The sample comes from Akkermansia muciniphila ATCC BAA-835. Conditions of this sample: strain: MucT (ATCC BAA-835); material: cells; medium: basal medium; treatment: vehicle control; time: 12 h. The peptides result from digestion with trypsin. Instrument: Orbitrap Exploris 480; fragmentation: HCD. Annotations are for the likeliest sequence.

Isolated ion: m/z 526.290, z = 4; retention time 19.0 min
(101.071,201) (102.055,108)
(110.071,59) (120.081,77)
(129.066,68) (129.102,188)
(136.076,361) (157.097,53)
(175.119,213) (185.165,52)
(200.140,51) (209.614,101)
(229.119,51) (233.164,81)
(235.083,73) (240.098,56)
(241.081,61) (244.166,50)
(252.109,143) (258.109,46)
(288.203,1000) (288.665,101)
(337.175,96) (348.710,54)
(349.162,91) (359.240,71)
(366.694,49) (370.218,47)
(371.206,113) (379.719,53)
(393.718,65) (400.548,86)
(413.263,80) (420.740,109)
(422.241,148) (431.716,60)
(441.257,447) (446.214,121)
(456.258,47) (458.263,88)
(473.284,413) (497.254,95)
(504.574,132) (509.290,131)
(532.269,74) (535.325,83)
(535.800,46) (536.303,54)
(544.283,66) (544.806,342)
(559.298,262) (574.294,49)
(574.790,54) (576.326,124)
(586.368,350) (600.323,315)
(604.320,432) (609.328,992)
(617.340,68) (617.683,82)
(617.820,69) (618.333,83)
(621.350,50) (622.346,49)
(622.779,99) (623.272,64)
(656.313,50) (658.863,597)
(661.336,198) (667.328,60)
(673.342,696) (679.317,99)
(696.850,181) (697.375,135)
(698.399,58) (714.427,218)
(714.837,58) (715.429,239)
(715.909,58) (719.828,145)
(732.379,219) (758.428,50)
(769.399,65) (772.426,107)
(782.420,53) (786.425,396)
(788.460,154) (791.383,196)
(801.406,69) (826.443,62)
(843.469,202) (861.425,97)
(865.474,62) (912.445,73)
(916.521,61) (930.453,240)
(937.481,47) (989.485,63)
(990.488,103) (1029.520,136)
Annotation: {"175.12": "y1 +R", "288.20": "y2 +I", "532.27": "y4 +ED", "788.46": "y6 +KK", "916.52": "y7 +Q", "509.29": "y8²⁺ +T", "544.81": "y9²⁺ +A", "609.33": "y10²⁺ +E", "658.86": "y11²⁺ +V", "772.43": "y13²⁺ +NL", "617.68": "y16³⁺ +PPL", "252.11": "b2 +NH", "349.16": "b3 +P", "446.21": "b4 +P", "559.30": "b5 +L", "673.34": "b6 +N", "337.18": "b6²⁺", "786.43": "b7 +L", "393.72": "b7²⁺", "535.80": "y9-H2O²⁺", "600.32": "y10-H2O²⁺", "235.08": "b2-NH3", "656.31": "b6-NH3", "769.40": "b7-NH3", "758.43": "a7", "229.12": "int VE", "422.24": "int PPLN", "535.33": "int PPLNL", "101.07": "imm(Q)", "102.06": "imm(E)", "110.07": "imm(H)", "536.30": "y9-H2O²⁺ 13C"}
Peptide matches:
* NHPPLNLVEATQKKEDIR: 0.99
Monoisotopic mass: 2101.1280 Da; Measured neutral mass: 2101.131 Da
Likely interfering peptide: ARAAAYQEQINAIR (3+, m/z 525.62): y3 359.24, b4 370.22, b5 441.26, y4 473.28, y5 586.37, b6 604.32, y6 714.43, b7 732.38, y7 843.47, b8 861.43, b9 989.49